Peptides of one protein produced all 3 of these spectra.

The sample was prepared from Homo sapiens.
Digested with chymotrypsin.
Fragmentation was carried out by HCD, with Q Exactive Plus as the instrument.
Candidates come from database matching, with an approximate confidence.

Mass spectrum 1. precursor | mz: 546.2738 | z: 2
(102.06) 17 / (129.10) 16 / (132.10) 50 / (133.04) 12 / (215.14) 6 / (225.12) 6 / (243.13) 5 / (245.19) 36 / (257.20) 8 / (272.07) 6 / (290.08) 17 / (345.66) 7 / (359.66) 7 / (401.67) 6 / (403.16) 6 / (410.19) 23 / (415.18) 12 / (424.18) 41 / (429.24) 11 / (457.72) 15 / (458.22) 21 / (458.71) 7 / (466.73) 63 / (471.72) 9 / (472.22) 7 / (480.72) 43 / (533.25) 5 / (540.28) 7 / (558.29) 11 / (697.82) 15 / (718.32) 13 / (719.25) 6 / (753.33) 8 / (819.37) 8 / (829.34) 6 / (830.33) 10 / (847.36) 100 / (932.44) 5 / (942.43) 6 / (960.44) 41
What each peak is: immonium E at 102.06 | y1 at 132.10 | immonium C(cam) at 133.04 | internal EL-CO at 215.14 | internal EL-H2O at 225.12 | internal EL at 243.13 | y2 at 245.19 | b2 at 257.20 | internal EC(+57.02)-H2O at 272.07 | internal EC(+57.02) at 290.08 | b6++ at 359.66 | internal C(+57.02)EL at 403.16 | b7-H2O++ at 415.18 | b7++ at 424.18 | b4 at 429.24 | b8-H2O++ at 471.72 | b8-NH3++ at 472.22 | b8++ at 480.72 | b5-H2O at 540.28 | b5 at 558.29 | b6 at 718.32 | a7 at 819.37 | b7-H2O at 829.34 | b7-NH3 at 830.33 | b7 at 847.36 | b8-H2O at 942.43 | b8 at 960.44
Peptide: KKGDEC(+57.02)ELL
Estimated probability: 99%

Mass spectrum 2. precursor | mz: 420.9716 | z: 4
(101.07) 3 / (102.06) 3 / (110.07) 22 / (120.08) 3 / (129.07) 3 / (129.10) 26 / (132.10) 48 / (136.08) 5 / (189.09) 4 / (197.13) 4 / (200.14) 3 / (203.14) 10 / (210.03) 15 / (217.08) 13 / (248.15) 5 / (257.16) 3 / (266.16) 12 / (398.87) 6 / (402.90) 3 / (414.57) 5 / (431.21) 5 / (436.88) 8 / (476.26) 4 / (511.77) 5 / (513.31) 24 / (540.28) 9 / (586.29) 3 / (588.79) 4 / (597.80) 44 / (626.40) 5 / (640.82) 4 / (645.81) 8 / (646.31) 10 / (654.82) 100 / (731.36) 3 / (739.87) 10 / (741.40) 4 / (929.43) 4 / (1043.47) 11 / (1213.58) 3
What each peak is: internal AG-CO at 101.07 | immonium E at 102.06 | immonium H at 110.07 | internal AG at 129.07 | y1 at 132.10 | y2 at 203.14 | b2-H2O at 248.15 | b2 at 266.16 | b11+++ at 398.87 | b12+++ at 436.88 | b8++ at 476.26 | b9++ at 511.77 | b10++ at 540.28 | b11-H2O++ at 588.79 | b11++ at 597.80 | b12-H2O++ at 645.81 | b12-NH3++ at 646.31 | b12++ at 654.82 | b14-NH3++ at 731.36 | b14++ at 739.87
Peptide: HKSLERAEAGDNLGAL
Estimated probability: 98%

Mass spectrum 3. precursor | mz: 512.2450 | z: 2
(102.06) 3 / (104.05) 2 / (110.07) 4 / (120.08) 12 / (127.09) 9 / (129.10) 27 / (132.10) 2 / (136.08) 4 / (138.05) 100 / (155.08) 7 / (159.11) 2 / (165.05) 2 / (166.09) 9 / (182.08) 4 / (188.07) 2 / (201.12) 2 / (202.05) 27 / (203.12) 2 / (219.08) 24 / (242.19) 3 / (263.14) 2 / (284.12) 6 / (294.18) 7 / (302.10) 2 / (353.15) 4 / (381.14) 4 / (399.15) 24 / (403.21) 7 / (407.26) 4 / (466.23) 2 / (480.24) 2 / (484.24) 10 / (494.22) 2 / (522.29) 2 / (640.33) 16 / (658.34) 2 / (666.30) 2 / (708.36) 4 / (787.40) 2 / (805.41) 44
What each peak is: immonium E at 102.06 | immonium M at 104.05 | immonium F at 120.08 | b2-CH4SO at 155.08 | y1 at 166.09 | b2 at 219.08 | internal PGE at 284.12 | y2 at 294.18 | internal GED at 302.10 | internal PGED at 399.15 | y7++ at 403.21 | y3 at 407.26 | p-CH4SO++ at 480.24 | y4 at 522.29 | internal PGEDLK at 640.33 | b7-CH4SO at 666.30 | y6 at 708.36 | y7-H2O at 787.40 | y7 at 805.41
Peptide: AM(+15.99)PGEDLKF
Estimated probability: 99%

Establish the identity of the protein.
Elongation factor Tu, mitochondrial (TUFM, P49411).

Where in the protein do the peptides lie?
KKGDECELL (288-296), HKSLERAEAGDNLGAL (313-328), AMPGEDLKF (401-409).

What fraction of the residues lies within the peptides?
7% (34 of 455 residues).